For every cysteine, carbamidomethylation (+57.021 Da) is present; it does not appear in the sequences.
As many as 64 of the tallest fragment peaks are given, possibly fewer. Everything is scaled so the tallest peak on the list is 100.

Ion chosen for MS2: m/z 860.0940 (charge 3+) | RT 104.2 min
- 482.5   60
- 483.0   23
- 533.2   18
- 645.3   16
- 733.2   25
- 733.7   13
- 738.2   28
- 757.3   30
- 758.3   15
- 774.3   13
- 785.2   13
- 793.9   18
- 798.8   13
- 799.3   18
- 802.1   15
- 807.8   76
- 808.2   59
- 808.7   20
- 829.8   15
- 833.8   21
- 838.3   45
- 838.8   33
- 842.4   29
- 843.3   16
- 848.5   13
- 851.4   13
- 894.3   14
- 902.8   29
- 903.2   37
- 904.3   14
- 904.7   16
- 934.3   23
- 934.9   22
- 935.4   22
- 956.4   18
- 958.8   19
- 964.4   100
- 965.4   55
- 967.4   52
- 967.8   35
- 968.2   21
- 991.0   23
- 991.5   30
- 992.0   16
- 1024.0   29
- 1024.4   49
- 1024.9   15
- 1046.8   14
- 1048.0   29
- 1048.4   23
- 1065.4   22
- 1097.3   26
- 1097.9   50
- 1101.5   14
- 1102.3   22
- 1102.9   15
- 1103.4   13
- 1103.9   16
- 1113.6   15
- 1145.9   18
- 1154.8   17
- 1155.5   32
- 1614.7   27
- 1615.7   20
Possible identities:
1. GVLDFLEEPIRDETPEAYESLR (0.35)
2. GVIDFLEEPIRDETPEAYESLR (0.30)
3. GVLDFIEEPIRDETPEAYESLR (0.30)
Mass alone cannot separate the I and L versions.
Measured neutral mass: 2577.260 Da
Peak identities, assuming the first:
- 482.5   60 <y8++>
- 483.0   23 <unassigned>
- 533.2   18 <y9++>
- 645.3   16 <b6>
- 733.2   25 <y12++>
- 733.7   13 <unassigned>
- 738.2   28 <y6>
- 757.3   30 <b13++>
- 758.3   15 <unassigned>
- 774.3   13 <b7>
- 785.2   13 <unassigned>
- 793.9   18 <unassigned>
- 798.8   13 <b14-H2O++>
- 799.3   18 <unassigned>
- 802.1   15 <unassigned>
- 807.8   76 <b14++>
- 808.2   59 <unassigned>
- 808.7   20 <unassigned>
- 829.8   15 <unassigned>
- 833.8   21 <unassigned>
- 838.3   45 <y14++>
- 838.8   33 <unassigned>
- 842.4   29 <unassigned>
- 843.3   16 <unassigned>
- 848.5   13 <unassigned>
- 851.4   13 <unassigned>
- 894.3   14 <unassigned>
- 902.8   29 <y15++>
- 903.2   37 <unassigned>
- 904.3   14 <unassigned>
- 904.7   16 <unassigned>
- 934.3   23 <unassigned>
- 934.9   22 <unassigned>
- 935.4   22 <unassigned>
- 956.4   18 <b17++>
- 958.8   19 <unassigned>
- 964.4   100 <y8>
- 965.4   55 <y8 isotope>
- 967.4   52 <y16++>
- 967.8   35 <unassigned>
- 968.2   21 <unassigned>
- 991.0   23 <unassigned>
- 991.5   30 <unassigned>
- 992.0   16 <unassigned>
- 1024.0   29 <unassigned>
- 1024.4   49 <y17++>
- 1024.9   15 <unassigned>
- 1046.8   14 <unassigned>
- 1048.0   29 <unassigned>
- 1048.4   23 <y9-NH3>
- 1065.4   22 <y9>
- 1097.3   26 <unassigned>
- 1097.9   50 <y18++>
- 1101.5   14 <unassigned>
- 1102.3   22 <b19++>
- 1102.9   15 <unassigned>
- 1103.4   13 <unassigned>
- 1103.9   16 <unassigned>
- 1113.6   15 <b10>
- 1145.9   18 <b20++ or y19-H2O++>
- 1154.8   17 <unassigned>
- 1155.5   32 <y19++>
- 1614.7   27 <b14>
- 1615.7   20 <b14 isotope>

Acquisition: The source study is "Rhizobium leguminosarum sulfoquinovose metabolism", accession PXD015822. The sample was sourced from Rhizobium cf. leguminosarum. The study examines how Rhizobium leguminosarum metabolises sulfoquinovose by comparing whole-cell proteomes of cultures grown with and without sulfoquinovose. Five biological replicates per growth condition were analysed by label-free quantification. Sample details: material: whole cell lysate; treatment: sulfoquinovose. The protease here was trypsin. Measured on LTQ Orbitrap Elite (CID). The fragment scans are low resolution (about ±0.5 m/z).